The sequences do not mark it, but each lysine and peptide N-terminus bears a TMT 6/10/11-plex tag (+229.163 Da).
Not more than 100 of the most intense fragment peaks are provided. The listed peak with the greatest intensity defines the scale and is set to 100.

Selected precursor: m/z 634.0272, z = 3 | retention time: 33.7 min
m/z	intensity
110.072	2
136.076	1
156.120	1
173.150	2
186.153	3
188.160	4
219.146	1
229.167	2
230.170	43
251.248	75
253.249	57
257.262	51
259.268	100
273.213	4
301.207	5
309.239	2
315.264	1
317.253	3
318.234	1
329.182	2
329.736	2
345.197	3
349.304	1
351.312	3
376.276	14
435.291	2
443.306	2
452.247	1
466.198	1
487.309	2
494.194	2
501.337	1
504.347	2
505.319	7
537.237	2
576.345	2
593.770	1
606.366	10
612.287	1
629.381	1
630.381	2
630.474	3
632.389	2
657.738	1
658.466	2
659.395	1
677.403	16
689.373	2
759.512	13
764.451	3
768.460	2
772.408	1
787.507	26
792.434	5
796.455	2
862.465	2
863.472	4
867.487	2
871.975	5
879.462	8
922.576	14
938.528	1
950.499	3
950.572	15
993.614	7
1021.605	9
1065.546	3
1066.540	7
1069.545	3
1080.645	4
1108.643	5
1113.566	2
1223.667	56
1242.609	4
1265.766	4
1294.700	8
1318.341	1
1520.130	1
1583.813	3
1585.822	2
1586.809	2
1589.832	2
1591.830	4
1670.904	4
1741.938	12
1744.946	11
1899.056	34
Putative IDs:
- AKEYASDATEK (near certain)
Modifications: only the fixed ones
Matched intensity: 39%
Cleavages seen: 10 of 10
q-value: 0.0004
Protein: Uncharacterized protein (KIW84_040763, A0A9D5AKI1)
Protein positions: 242-252
Species: Pisum sativum
Precursor neutral mass: 1899.060 Da
Interpreted peaks: 1223.667 [b7] | 230.170 [intact tag] | 787.507 [b3] | 677.403 [y4] | 950.572 [b4] | 922.576 [a4] | 376.276 [y1] | 759.512 [a3] | 606.366 [y3] | 1021.605 [b5] | 1294.700 [b8] | 879.462 [y6] | 993.614 [a5] | 505.319 [y2] | 792.434 [y5] | 301.207 [b1] | 1108.643 [b6] | 1080.645 [a6] | 273.213 [a1] | 1242.609 [y9] | 950.499 [y7] | 630.474 [a2] | 487.309 [y2-H2O] | 1113.566 [y8] | 658.466 [b2] | 329.736 [b2++] | 689.373 [b9-H2O++] | 136.076 [immonium Y] | 659.395 [y4-H2O]

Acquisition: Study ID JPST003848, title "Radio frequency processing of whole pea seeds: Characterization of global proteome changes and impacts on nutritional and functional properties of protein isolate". The sample originates from Lathyrus oleraceus subsp. oleraceus. Sample details: material: seed protein isolate. Peptides were produced with trypsin as the protease. MS used: Q Exactive.